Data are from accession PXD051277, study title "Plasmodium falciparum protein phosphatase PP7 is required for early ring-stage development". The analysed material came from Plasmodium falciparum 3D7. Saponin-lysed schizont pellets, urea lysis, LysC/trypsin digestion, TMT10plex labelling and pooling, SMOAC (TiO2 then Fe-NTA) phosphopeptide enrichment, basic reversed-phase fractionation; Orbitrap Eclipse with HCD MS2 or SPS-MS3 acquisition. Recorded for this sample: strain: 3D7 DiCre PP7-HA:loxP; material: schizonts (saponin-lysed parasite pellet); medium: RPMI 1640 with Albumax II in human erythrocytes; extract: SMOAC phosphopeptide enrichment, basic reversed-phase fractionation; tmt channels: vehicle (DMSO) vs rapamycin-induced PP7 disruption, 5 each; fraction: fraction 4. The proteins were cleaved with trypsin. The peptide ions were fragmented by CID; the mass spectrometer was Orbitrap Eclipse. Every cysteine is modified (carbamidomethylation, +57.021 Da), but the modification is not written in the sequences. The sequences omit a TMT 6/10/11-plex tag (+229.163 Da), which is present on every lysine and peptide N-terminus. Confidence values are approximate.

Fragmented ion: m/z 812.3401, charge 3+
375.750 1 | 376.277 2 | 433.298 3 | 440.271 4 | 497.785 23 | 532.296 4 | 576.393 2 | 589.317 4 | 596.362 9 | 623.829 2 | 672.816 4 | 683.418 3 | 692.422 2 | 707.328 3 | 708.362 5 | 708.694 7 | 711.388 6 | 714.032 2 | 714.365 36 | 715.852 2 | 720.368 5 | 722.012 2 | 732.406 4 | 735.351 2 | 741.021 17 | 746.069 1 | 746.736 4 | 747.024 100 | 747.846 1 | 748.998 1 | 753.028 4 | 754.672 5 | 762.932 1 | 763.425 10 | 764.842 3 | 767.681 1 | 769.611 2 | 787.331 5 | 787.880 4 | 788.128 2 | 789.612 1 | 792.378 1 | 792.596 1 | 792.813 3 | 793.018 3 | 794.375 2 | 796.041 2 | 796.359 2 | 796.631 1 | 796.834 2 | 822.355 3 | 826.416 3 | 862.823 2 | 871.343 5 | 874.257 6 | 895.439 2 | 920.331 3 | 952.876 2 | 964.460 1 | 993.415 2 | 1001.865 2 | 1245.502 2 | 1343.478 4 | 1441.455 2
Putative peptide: KYEDS(+79.97)NS(+79.97)S(+79.97)DDYKG
Confidence in the match: confident
PTMs: phosphorylation on S5, phosphorylation on S7 and phosphorylation on S8
Elemental formula: C86[13C]12H153N19[15N]3O43P3
Calculated mass: 2433.9988 Da
Mass error: -0.1 ppm
Share of listed intensity explained: 24%
Backbone bonds with an ion: 8 of 12
Protein match: PPPDE peptidase, putative (PF3D7_1006900, Q8IJX2)
Stretches of unproven order: K1-Y2, S5-S7, K12-G13
Ions assigned:
433.298  y2
596.362  y3
711.388  y4
826.416  y5
993.415  y6
1441.455  y9
375.750  b2++
440.271  b3++
497.785  b4++
862.823  b9++
920.331  b10++
1001.865  b11++
895.439  y6-H3PO4
1343.478  y9-H3PO4
532.296  b5-H3PO4++
589.317  b6-H3PO4++
672.816  b7-H3PO4++
871.343  b10-H3PO4++
952.876  b11-H3PO4++